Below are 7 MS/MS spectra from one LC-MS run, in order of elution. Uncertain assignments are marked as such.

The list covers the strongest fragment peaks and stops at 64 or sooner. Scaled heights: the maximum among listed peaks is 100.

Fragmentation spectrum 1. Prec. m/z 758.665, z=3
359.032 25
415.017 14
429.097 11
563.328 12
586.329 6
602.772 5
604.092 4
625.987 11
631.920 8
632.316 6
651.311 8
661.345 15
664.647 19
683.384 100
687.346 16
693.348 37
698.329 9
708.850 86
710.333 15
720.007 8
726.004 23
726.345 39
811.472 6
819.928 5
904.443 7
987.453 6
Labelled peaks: 563.328 -> y11 2+ | 586.329 -> y6 | 683.384 -> y7 | 726.004 -> p-H3PO4 3+ | 726.345 -> p-H3PO4 3+ isotope | 811.472 -> y8 | 819.928 -> y17-H3PO4 2+ | 904.443 -> y18 2+
Likeliest peptide: S(+79.97)PSDAGKS(+79.97)SGDEGKKPPSGIGR, probability 0.40; S(+79.97)PSDAGKSS(+79.97)GDEGKKPPSGIGR, probability 0.35; SPS(+79.97)DAGKS(+79.97)SGDEGKKPPSGIGR, probability 0.05; SPS(+79.97)DAGKSS(+79.97)GDEGKKPPSGIGR, probability 0.05
Positional isomers that this scan does not fully resolve.
Protein match: Neuron navigator 3 (NAV3, Q8IVL0) | Neutral mass: 2272.973 Da

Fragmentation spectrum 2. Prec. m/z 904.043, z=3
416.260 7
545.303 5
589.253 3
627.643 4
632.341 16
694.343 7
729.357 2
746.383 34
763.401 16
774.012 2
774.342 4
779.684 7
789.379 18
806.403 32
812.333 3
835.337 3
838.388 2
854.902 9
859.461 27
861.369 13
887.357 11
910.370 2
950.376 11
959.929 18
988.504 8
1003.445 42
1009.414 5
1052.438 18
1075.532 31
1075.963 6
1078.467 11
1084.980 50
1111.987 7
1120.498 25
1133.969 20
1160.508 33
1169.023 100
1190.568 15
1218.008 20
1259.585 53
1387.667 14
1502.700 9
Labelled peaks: 416.260 -> y4 | 545.303 -> y5 | 589.253 -> b6-H2O | 632.341 -> y6 | 694.343 -> y13-H3PO4 2+ | 729.357 -> y7-NH3 | 746.383 -> y7 | 859.461 -> y8 | 959.929 -> y18-H3PO4 2+ | 988.504 -> y9 | 1003.445 -> y19-H3PO4 2+ | 1052.438 -> y19 2+ | 1075.532 -> y10 | 1084.980 -> y20-H3PO4 2+ | 1120.498 -> y21-H3PO4 2+ | 1133.969 -> y20 2+ | 1169.023 -> y22-H3PO4 2+ | 1190.568 -> y11 | 1218.008 -> y22 2+ | 1259.585 -> y12-H3PO4 | 1387.667 -> y13-H3PO4 | 1502.700 -> y14-H3PO4
Likeliest peptide: GSMPAYSGNNMDKS(+79.97)DSELNSEVAAR, probability 0.95
Chemical formula: C105H169N32O46PS2 | Intensity explained: 72% | Protein match: Plasma membrane ascorbate-dependent reductase CYBRD1 (CYBRD1, Q53TN4) | Neutral mass: 2709.107 Da

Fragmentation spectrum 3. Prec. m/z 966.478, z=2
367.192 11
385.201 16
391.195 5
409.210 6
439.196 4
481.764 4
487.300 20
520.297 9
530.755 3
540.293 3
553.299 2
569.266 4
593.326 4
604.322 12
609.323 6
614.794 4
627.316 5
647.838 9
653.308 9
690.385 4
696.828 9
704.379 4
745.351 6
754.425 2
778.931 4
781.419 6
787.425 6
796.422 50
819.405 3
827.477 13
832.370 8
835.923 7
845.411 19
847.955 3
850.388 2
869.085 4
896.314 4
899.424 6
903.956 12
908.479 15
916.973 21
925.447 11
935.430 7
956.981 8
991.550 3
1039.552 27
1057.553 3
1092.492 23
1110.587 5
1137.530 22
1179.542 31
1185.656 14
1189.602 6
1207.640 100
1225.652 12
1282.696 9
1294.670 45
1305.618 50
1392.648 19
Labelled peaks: 409.210 -> b4-H2O | 487.300 -> y4 | 553.299 -> internal-PSLSPA | 569.266 -> y10 2+ | 604.322 -> y12-H3PO4 2+ | 609.323 -> b6-H2O | 647.838 -> y13-H3PO4 2+ | 653.308 -> y12 2+ | 696.828 -> y13 2+ | 704.379 -> y14-H3PO4 2+ | 796.422 -> y16-H3PO4 2+ | 827.477 -> y8-H3PO4 | 845.411 -> y16 2+ | 925.447 -> y8 | 1039.552 -> y10-H3PO4 | 1110.587 -> y11-H3PO4 | 1137.530 -> y10 | 1207.640 -> y12-H3PO4 | 1294.670 -> y13-H3PO4 | 1305.618 -> y12 | 1392.648 -> y13
Likeliest peptide: ELPSLSPAPDTGLS(+79.97)PSKR, probability 0.80; ELPSLSPAPDT(+79.97)GLSPSKR, probability 0.05
Positional isomers that this scan does not fully resolve.
Protein match: Phosphatidylinositol 4-kinase beta (PI4KB, Q9UBF8) | Neutral mass: 1930.941 Da

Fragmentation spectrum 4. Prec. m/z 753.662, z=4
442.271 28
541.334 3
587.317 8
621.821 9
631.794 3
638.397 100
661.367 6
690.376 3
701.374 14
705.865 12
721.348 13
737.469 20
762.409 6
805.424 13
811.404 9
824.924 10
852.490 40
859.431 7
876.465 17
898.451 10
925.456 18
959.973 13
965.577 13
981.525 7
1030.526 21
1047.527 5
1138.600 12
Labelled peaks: 442.271 -> y4 | 638.397 -> y6 | 737.469 -> y7 | 852.490 -> y8 | 965.577 -> y9 | 1030.526 -> y19-NH3 2+
Likeliest peptide: SKPIPIMPAS(+79.97)PQKGHAVNLLDVPVPVAR, probability 0.35; S(+79.97)KPIPIMPASPQKGHAVNLLDVPVPVAR, probability 0.25
Positional isomers that this scan does not fully resolve.
Neutral mass: 3010.619 Da

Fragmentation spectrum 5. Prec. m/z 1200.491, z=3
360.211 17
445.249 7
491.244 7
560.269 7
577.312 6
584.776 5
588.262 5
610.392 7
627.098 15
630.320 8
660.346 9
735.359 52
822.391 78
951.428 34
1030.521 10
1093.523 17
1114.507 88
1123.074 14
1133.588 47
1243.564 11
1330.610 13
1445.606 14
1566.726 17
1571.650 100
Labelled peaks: 491.244 -> y5 | 735.359 -> y7 | 822.391 -> y8 | 951.428 -> y9 | 1114.507 -> y10 | 1243.564 -> y11 | 1445.606 -> y13 | 1571.650 -> y15-H3PO4
Likeliest peptide: EKPS(+79.97)FIDLETFNAGSDVGS(+79.97)DSEYESPFMGGAR, probability 0.50; EKPSFIDLETFNAGS(+79.97)DVGS(+79.97)DSEYESPFMGGAR, probability 0.20; EKPSFIDLET(+79.97)FNAGSDVGS(+79.97)DSEYESPFMGGAR, probability 0.15
Positional isomers that this scan does not fully resolve.
Protein match: Zinc transporter ZIP3 (SLC39A3, Q9BRY0) | Neutral mass: 3598.451 Da

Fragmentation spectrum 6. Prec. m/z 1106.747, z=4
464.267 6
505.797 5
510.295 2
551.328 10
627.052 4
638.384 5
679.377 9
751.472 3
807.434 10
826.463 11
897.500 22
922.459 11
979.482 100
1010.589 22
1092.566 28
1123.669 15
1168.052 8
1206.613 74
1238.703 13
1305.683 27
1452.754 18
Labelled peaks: 505.797 -> b10 2+ | 510.295 -> internal-PEVAL | 679.377 -> y6 | 807.434 -> y7 | 826.463 -> b8 | 897.500 -> b9 | 922.459 -> y8 | 979.482 -> y9 | 1010.589 -> b10 | 1092.566 -> y10 | 1123.669 -> b11 | 1206.613 -> y11 | 1238.703 -> b12 | 1305.683 -> y12 | 1452.754 -> y13
Likeliest peptide: TASIKPEVALLDTQDMENMS(+79.97)DDDGWEFVNLGDQQSFGIK, probability 0.65; TASIKPEVALLDT(+79.97)QDMENMSDDDGWEFVNLGDQQSFGIK, probability 0.20
Positional isomers that this scan does not fully resolve.
Protein match: Importin-5 (IPO5, O00410) | Neutral mass: 4422.959 Da

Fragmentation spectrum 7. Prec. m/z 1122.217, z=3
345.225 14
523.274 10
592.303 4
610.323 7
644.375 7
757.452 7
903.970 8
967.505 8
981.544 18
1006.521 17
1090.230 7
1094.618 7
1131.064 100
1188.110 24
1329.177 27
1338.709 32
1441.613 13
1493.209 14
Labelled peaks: 345.225 -> y3 | 610.323 -> b7-H3PO4 | 644.375 -> y6 | 757.452 -> y7 | 967.505 -> y19 2+ | 981.544 -> y9 | 1006.521 -> b11-H3PO4 | 1094.618 -> y10 | 1131.064 -> y22 2+ | 1329.177 -> y26 2+ | 1338.709 -> y12
Likeliest peptide: S(+79.97)PLTAASPGELPTEGAGPDVVEDISHLLADVAR, probability 0.40; SPLTAAS(+79.97)PGELPTEGAGPDVVEDISHLLADVAR, probability 0.40; SPLT(+79.97)AASPGELPTEGAGPDVVEDISHLLADVAR, probability 0.05
Positional isomers that this scan does not fully resolve.
Protein match: Rho GTPase-activating protein 45 (ARHGAP45, Q92619) | Neutral mass: 3363.629 Da

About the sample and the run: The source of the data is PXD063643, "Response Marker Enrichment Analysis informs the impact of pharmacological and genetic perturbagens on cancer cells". organism=Homo sapiens. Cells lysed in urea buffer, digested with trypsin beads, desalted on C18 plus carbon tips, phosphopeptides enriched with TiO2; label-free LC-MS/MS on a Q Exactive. Sample conditions: strain: P31/FUJ; material: acute myeloid leukaemia cell line cells; health: acute myeloid leukaemia; treatment: cytarabine; dose: 2 µM; time: 24 h; extract: phosphopeptide enrichment (TiO2). Digestion was done with trypsin. Note that the instrument was Q Exactive.